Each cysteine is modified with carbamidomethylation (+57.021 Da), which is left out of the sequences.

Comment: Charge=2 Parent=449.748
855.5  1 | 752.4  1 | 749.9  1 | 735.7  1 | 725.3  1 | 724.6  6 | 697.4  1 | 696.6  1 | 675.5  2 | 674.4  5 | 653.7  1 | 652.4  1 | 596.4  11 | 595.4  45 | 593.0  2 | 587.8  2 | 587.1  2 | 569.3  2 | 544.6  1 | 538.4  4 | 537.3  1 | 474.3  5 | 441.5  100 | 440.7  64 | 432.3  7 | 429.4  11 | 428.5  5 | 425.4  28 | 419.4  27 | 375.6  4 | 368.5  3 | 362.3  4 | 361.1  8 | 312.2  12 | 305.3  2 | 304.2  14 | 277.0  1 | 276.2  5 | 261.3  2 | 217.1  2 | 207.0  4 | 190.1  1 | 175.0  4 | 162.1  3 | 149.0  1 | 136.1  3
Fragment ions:
y2 +HR 312.2
y3 +I 425.4
y4 +L 538.4
y5 +G 595.4
b2 +[Delta:H(2)C(2)]-YN 304.2
b3 +G 361.1
b4 +L 474.3
b5-H2O 569.3
a1 162.1
a2 276.2
precursor-H2O++ 440.7
immonium Y 136.1
y5 M+1 596.4
Top candidate: [Delta:H(2)C(2)]-YNGLIHR
How sure: 0.80
Not ruled out: n/a
Measured neutral mass: 897.481 Da

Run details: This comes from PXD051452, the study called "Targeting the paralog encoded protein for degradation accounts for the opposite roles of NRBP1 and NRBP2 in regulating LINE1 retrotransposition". Sample origin: Homo sapiens. Conditions of this sample: strain: MCF-7; material: cells; extract: immunoprecipitate, in-gel trypsin digest. The digesting enzyme was trypsin. Expect fragment mass errors of up to 0.5 m/z.